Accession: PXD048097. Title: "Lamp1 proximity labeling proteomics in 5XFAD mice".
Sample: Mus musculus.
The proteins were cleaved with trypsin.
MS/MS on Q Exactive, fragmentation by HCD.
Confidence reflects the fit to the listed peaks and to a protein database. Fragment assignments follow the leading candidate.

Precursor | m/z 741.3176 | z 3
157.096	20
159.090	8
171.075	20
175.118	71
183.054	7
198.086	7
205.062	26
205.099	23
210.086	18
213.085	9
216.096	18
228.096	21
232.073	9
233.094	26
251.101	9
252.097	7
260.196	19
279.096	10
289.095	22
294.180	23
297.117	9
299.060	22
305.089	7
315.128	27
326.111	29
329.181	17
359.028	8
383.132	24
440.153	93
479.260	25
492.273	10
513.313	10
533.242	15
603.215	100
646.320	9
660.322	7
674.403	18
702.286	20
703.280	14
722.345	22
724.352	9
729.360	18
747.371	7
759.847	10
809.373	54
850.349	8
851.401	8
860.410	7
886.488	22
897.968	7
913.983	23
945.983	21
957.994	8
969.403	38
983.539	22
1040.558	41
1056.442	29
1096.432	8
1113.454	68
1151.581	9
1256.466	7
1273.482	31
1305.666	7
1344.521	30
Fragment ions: 294.180 y2 | 479.260 y4 | 722.345 y6 | 809.373 y7 | 969.403 y8 | 1056.442 y9 | 1113.454 y10 | 1273.482 y11 | 1344.521 y12 | 205.062 b2 | 533.242 b5 | 646.320 b6 | 747.371 b7 | 1096.432 y10-NH3 | 1256.466 y11-NH3 | 228.096 b3-CH4SO | 729.360 b7-H2O | 860.410 b8-H2O | 289.095 int(AC(cam)G) | 297.117 int(ENA-H2O) | 305.089 int(C(cam)GS) | 315.128 int(ENA) | 329.181 int(SQL)
Assignment: GM(ox)SQLITMAC(cam)GSC(cam)SNENAFK (high)
Modifications: oxidation on M2, carbamidomethylation on C10 and carbamidomethylation on C13
Precursor mass error: +1.7 ppm
Protein: 4-aminobutyrate aminotransferase, mitochondrial (Abat, P61922)
Location: 154-173
Species: Mus musculus
Neutral mass: 2220.931 Da
Likely co-fragmented peptide: GSTSPDLLM(ox)HQGPPDTAEIIK, charge 3, m/z 741.70; its peaks: 260.196 y2 | 674.403 y6 | 886.488 y8 | 983.539 y9 | 1040.558 y10 | 1305.666 y12